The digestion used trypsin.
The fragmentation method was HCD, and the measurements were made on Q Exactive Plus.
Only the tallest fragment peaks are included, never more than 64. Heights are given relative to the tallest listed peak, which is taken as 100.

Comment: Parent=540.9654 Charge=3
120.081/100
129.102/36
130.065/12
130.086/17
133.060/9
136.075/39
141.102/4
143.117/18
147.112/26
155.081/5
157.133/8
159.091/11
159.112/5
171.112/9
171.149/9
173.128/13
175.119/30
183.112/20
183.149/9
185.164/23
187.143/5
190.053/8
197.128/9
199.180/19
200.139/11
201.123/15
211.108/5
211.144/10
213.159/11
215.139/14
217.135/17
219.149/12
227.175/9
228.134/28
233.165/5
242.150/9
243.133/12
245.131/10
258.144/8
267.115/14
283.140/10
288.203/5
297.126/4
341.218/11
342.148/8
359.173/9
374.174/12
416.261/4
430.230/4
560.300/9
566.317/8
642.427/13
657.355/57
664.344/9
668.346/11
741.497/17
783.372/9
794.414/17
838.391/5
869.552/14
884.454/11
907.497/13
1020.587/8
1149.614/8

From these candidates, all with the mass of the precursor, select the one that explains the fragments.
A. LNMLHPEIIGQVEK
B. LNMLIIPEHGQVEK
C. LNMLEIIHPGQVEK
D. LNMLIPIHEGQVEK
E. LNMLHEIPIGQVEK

Option C: LNMLEIIHPGQVEK. The b and y ion matches total 5 for A, 5 for B, 9 for C, 5 for D and 5 for E.

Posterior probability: 99%
Assigned peaks:
* 657.355 = y6
* 129.102 = y1-18
* 228.134 = b2
* 147.112 = y1
* 130.086 = y1-17
* 794.414 = y7
* 907.497 = y8
* 374.174 = internal MLE
* 200.139 = a2
* 283.140 = internal PGQ
* 560.300 = y5
* 359.173 = b3
* 1149.614 = y10
* 258.144 = y2-18
* 342.148 = b3-17
* 1020.587 = y9
* 211.108 = b2-17